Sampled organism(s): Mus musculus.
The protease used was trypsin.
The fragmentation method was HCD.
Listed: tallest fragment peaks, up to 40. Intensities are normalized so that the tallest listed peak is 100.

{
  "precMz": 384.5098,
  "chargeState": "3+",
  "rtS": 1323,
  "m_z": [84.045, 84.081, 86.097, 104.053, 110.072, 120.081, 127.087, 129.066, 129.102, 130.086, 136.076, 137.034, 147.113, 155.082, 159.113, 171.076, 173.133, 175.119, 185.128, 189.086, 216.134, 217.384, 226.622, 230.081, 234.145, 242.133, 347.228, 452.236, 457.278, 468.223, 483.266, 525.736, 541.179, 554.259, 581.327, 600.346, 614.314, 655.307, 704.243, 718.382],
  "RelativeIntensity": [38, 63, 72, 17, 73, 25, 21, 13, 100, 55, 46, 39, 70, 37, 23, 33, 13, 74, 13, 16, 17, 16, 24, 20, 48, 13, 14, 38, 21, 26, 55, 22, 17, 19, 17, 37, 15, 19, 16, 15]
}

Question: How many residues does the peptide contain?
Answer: 10 residues.

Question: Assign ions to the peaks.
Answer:
147.11 y1 +K
234.15 y2 +S
347.23 y3 +L
581.33 y5 +AY
718.38 y6 +H
468.22 y8^2+ +GC[Carbamidomethyl]
525.74 y9^2+ +D
129.10 y1-H2O
130.09 y1-NH3
216.13 y2-H2O
189.09 a2
84.08 K-NH3 immonium
86.10 L/I immonium
110.07 H immonium
136.08 Y immonium

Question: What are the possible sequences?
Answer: {"TDGC[Carbamidomethyl]HAYLSK": "99%"}